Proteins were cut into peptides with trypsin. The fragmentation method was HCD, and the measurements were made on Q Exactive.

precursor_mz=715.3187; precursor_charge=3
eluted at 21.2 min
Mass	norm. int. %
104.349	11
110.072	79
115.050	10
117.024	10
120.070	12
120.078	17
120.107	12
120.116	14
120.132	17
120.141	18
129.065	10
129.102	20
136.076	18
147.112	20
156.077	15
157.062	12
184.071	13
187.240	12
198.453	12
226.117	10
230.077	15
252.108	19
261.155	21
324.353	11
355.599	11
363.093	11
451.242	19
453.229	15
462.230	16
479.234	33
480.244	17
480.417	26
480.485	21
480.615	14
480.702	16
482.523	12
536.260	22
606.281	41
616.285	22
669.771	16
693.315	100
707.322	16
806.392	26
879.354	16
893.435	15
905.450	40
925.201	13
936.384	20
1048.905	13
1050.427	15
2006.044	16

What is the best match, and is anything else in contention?
1. HNNIGGGGGN[+0.9840]GNSNSISGSSNNK, probability 95%

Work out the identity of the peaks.
110.07: immonium H, 115.05: int(GG), 129.10: y1-H2O, 147.11: y1, 230.08: int(GGN[+0.9840]), 252.11: b2, 261.16: y2, 451.24: a4, 462.23: y4, 479.23: b4, 536.26: b5, 606.28: y6, 669.77: b15++, 693.32: y7, 707.32: b8, 806.39: y8, 879.35: b10, 893.44: y9, 936.38: b11, 1050.43: b12

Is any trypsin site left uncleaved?
None were missed.

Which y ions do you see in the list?
y1, y2, y4, y6, y7, y8 and y9.

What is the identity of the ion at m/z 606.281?
m/z 606.281 represents y6, namely the last 6 residues (GSSNNK), charge 1+.

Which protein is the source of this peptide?
FI17817p1 (Tango5, Q9W2S1), residues 23 to 45 (other genes whose proteins hold it: 1).